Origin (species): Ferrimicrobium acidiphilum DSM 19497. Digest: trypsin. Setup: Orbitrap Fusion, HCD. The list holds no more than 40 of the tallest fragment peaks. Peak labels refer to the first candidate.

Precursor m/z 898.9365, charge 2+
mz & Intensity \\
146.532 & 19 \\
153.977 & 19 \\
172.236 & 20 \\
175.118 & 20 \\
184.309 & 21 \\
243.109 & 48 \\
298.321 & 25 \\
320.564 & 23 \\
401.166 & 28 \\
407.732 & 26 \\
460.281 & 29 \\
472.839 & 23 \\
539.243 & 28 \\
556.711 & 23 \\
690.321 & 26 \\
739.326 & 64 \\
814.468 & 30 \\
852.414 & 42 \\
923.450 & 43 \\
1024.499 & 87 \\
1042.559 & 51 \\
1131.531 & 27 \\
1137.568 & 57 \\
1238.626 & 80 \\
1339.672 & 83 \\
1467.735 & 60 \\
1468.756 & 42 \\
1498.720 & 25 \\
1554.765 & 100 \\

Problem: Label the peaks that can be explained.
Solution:
539.243  y5
739.326  y7 +AE
852.414  y8 +L
923.450  y9 +A
1024.499  y10 +T
1137.568  y11 +L
1238.626  y12 +T
1339.672  y13 +T
1467.735  y15 +GA
1554.765  y16 +S
243.109  b2 +NQ

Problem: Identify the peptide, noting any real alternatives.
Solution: NQSGATTLTALAEYGGDK
Reliability: 0.99

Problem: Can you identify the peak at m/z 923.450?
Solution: m/z 923.450, ion y9, the last 9 residues (ALAEYGGDK), charge 1+.

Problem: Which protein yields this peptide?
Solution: Chromosome partition protein Smc (smc4, A0A0D8FQF5), residues 359 to 376.

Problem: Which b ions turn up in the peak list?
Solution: b2.

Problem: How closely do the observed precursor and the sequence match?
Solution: The calculated m/z comes out at 898.9367, for an error of -0.2 ppm.